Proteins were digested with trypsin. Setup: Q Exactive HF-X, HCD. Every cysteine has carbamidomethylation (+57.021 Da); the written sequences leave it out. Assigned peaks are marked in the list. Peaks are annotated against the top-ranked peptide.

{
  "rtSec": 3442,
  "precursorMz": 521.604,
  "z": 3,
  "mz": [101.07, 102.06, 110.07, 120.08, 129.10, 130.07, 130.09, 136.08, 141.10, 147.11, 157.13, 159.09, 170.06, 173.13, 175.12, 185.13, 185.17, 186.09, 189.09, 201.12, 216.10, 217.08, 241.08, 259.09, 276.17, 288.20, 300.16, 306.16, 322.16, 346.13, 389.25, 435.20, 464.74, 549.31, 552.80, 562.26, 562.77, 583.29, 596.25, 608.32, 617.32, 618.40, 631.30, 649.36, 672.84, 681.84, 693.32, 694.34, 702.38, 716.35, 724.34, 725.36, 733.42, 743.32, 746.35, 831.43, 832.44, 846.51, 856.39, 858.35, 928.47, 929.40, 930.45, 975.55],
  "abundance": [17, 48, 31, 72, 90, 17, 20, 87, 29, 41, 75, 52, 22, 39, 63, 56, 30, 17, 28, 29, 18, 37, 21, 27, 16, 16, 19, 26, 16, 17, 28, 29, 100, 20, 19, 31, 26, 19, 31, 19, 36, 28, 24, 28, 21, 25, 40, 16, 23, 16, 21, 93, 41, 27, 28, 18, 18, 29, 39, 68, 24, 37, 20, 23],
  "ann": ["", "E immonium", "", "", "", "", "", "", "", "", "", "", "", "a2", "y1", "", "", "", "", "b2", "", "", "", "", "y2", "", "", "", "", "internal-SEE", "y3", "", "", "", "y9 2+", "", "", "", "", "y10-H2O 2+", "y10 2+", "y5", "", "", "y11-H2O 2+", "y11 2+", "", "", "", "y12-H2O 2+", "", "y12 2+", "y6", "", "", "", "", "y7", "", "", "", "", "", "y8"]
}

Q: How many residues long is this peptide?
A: A total of 13 residues.

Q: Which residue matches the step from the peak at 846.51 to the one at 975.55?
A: With a residue mass of 129.04, glutamate (E) matches the gap of 129.04.

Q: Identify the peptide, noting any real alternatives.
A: ISEEEELDTKLTR [very high, 99%]
Apparently also in the isolation window: LADFGTCMK (2+), giving y1 147.11, b2 185.13, b3 300.16, y5 596.25, y6 743.32, y7 858.35